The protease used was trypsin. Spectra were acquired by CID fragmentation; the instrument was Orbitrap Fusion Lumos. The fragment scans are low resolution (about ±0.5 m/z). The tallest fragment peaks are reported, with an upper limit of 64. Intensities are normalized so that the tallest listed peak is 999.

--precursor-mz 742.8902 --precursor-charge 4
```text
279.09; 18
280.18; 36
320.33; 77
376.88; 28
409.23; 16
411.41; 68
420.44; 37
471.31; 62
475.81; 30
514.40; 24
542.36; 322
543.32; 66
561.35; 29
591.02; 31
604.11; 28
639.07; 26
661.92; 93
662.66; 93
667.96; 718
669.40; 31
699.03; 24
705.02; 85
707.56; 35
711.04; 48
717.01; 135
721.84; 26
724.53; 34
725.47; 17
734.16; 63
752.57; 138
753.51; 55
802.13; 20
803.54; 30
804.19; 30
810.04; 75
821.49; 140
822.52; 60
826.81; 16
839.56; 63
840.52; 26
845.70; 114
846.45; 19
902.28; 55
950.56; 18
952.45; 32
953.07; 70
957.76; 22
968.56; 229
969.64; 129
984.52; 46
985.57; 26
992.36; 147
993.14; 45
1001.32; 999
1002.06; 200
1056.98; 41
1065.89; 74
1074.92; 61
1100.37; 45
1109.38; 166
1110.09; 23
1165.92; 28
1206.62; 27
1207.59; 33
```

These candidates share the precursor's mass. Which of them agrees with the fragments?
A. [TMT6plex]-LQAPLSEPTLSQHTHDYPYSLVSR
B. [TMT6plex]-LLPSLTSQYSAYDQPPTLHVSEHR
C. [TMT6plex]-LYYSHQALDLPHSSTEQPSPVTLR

(A)
b and y ions matched to peaks: 28 for A, 2 for B and 5 for C.

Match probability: 0.99
Ions assigned: 471.31 = b2; 514.40 = a3; 542.36 = b3; 561.35 = y5; 661.92 = y17-18^3+; 662.66 = b16^3+; 667.96 = y17^3+; 669.40 = y11^2+; 705.02 = y18-18^3+ or y18-17^3+; 717.01 = b17^3+; 752.57 = b5; 753.51 = b5 M+1; 802.13 = y13^2+; 821.49 = y7; 839.56 = b6; 840.52 = b6 M+1; 845.70 = y14^2+; 952.45 = y16^2+; 968.56 = b7; 969.64 = b7 M+1; 984.52 = y8; 985.57 = y8 M+1; 1001.32 = y17^2+; 1109.38 = y19^2+